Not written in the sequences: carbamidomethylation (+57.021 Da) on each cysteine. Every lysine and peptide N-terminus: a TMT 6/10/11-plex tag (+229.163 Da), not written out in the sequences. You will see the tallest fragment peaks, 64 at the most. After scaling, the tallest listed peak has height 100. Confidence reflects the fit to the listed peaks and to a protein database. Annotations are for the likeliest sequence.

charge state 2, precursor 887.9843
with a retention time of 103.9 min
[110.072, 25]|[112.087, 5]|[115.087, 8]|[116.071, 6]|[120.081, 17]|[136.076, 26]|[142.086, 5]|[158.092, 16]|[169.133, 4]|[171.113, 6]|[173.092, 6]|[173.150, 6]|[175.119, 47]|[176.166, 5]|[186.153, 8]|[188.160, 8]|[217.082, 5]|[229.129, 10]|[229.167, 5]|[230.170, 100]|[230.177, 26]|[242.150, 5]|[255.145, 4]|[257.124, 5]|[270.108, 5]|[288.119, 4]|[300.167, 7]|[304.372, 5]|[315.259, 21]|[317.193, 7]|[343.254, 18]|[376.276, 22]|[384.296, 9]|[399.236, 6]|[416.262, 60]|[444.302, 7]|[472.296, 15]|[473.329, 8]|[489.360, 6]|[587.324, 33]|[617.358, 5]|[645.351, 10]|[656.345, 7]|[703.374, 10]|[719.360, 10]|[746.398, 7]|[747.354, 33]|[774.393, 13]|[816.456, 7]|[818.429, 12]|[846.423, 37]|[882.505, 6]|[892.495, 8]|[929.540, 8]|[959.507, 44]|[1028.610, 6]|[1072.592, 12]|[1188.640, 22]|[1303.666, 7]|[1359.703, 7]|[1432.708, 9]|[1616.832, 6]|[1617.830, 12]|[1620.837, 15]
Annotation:
- 175.119: y1
- 317.193: y3
- 416.262: y4
- 703.374: y7
- 816.456: y8
- 929.540: y9
- 1028.610: y10
- 1188.640: y11
- 1303.666: y12
- 1432.708: y13
- 343.254: b1
- 472.296: b2
- 587.324: b3
- 747.354: b4
- 846.423: b5
- 959.507: b6
- 1072.592: b7
- 1359.703: b10
- 158.092: y1-NH3
- 229.129: y2-NH3
- 300.167: y3-NH3
- 399.236: y4-NH3
- 315.259: a1
- 444.302: a2
- 719.360: a4
- 818.429: a5
- 171.113: int VA
- 173.092: int AT
- 217.082: int TD
- 242.150: int VAA
- 270.108: int ATD-H2O
- 288.119: int ATD
- 112.087: immonium R-NH3
- 230.170: tag ion
Peptide call: LEDCVLLATDVAAR
Est. probability: 99%
Modifications: only the fixed ones
Chemical formula: C73[13C]4H132N19[15N]O25S
Calculated monoisotopic mass: 1773.9498 Da
Error: +2.4 ppm
Protein match: ATP-dependent RNA helicase DDX24 (DDX24, Q9GZR7)
Location: 636-649
Observed mass: 1773.954 Da
Order not fixed by the main ion series: A8-D10

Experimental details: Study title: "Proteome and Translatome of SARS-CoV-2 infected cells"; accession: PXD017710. The analysed material came from Homo sapiens. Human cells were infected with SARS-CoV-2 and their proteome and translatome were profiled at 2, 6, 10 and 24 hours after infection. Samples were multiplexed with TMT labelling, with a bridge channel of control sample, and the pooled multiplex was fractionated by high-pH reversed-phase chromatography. Experimental condition: run type: fraction series; material: cells; fraction: 3. The protease here was trypsin. The instrument in this experiment was Q Exactive HF; ions were fragmented by HCD.